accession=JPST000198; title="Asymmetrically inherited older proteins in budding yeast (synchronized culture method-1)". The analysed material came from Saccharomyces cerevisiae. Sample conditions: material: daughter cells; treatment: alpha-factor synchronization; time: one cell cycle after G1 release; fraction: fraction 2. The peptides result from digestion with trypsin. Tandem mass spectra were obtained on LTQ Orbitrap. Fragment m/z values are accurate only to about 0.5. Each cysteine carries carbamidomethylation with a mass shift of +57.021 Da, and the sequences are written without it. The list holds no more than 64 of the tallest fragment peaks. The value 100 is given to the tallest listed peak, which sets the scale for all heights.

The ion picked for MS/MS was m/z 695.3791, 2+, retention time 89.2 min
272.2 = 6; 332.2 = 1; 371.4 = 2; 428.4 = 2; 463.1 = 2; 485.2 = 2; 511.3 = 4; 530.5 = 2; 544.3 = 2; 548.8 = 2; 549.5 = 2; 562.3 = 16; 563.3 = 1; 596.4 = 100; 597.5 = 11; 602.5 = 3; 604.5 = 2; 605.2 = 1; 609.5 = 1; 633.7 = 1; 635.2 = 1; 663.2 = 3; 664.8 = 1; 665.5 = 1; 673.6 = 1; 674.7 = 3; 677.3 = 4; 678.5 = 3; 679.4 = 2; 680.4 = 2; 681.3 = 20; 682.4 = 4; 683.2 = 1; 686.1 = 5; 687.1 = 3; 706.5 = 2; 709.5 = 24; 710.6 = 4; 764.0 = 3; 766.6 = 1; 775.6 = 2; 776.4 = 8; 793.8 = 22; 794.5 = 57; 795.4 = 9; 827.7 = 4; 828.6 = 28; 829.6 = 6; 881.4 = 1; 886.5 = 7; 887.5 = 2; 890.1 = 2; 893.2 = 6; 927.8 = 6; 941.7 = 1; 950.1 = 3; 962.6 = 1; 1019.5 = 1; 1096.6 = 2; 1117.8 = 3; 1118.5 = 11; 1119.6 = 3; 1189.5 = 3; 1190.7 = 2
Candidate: not identified